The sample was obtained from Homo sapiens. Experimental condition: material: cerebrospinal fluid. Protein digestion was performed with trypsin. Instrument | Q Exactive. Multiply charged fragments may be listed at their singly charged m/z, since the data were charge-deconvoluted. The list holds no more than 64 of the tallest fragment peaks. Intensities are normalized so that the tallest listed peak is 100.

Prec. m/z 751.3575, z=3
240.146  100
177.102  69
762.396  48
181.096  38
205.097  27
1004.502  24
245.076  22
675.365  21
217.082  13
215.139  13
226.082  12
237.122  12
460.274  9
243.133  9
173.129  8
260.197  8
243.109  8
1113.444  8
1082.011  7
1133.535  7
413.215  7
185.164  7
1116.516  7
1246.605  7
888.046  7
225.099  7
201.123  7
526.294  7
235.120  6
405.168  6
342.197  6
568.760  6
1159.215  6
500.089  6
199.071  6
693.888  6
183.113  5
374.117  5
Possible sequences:
1. GFEDELSEVLENQSSQAELK [90%]
PTMs: none; Formula: C95H150N24O39; Monoisotopic mass: 2251.0492 Da; Error: +0.7 ppm; Bonds covered: 8 of 19; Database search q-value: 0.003; Source protein: Chromogranin-A (CHGA, P10645); Protein positions: 99-118; Observed mass: 2251.051 Da; Stretches of unproven order: G1-F2, E3-V9, N12-Q13, S15-Q16, A17-E18, L19-K20
Annotation: 260.197 (y(2) +LK), 460.274 (y(4) +AE), 675.365 (y(6) +SQ), 762.396 (y(7) +S), 1004.502 (y(9) +NQ), 1133.535 (y(10) +E), 1246.605 (y(11) +L), 205.097 (b(2) +GF), 1116.516 (y(10)-NH3), 177.102 (a(2)), 374.117 (internal EDE)